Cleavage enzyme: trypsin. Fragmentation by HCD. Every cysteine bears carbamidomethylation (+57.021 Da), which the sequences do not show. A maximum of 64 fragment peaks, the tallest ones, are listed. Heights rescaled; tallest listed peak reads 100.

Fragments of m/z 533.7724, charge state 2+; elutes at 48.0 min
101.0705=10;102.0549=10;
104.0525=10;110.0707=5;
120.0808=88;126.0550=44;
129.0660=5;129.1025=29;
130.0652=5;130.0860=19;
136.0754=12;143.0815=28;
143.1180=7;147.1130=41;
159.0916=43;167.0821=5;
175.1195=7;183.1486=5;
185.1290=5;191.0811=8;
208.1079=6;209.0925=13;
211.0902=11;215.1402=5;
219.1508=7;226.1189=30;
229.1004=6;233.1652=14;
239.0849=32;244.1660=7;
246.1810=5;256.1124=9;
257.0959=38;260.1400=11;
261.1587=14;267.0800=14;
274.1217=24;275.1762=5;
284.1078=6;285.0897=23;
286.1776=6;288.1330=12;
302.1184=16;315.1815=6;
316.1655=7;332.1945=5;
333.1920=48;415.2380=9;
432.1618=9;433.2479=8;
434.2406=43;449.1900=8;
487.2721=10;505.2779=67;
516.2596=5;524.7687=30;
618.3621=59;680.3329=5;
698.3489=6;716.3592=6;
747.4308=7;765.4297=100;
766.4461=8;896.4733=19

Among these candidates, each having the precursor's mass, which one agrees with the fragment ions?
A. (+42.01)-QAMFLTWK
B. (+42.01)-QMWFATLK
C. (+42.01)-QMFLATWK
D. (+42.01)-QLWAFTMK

Answer: C
Matched fragment ions of the b and y series: 4 for A, 4 for B, 9 for C and 2 for D.

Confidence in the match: confident, 99%
Peak assignments:
101.0705  imm Q
104.0525  imm M
120.0808  imm F
129.1025  y(1)-H2O
130.0860  y(1)-NH3
143.0815  a(1)
147.1130  y(1)
159.0916  imm W
185.1290  int(LA)
233.1652  int(FL-CO)
260.1400  int(TW-CO)
261.1587  int(FL)
274.1217  a(2)
284.1078  b(2)-H2O
285.0897  b(2)-NH3
286.1776  int(LAT)
288.1330  int(TW)
302.1184  b(2)
315.1815  y(2)-H2O
316.1655  y(2)-NH3
333.1920  y(2)
432.1618  b(3)-NH3
433.2479  int(FLAT)
434.2406  y(3)
449.1900  b(3)
487.2721  y(4)-H2O
505.2779  y(4)
524.7687  precursor-H2O²⁺
618.3621  y(5)
765.4297  y(6)
896.4733  y(7)